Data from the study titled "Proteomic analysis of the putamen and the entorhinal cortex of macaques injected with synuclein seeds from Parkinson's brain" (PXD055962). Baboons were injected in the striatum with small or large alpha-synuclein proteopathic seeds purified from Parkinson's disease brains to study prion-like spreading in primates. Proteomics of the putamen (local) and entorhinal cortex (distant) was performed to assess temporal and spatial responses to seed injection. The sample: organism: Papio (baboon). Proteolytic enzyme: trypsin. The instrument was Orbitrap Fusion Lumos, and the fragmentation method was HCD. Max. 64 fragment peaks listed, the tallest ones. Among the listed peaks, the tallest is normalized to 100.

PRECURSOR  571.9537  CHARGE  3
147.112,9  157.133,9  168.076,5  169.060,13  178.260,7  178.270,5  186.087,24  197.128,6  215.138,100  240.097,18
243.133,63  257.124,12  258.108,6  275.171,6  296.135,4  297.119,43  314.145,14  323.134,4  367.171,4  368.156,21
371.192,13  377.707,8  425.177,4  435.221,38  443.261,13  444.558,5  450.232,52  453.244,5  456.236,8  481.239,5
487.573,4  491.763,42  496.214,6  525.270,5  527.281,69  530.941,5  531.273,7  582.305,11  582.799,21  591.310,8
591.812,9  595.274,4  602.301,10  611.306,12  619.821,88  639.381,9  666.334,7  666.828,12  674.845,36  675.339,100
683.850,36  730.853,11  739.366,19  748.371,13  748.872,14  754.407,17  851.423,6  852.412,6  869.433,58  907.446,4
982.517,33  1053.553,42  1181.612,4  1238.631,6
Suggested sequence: no peptide assigned
Precursor neutral mass: 1712.839 Da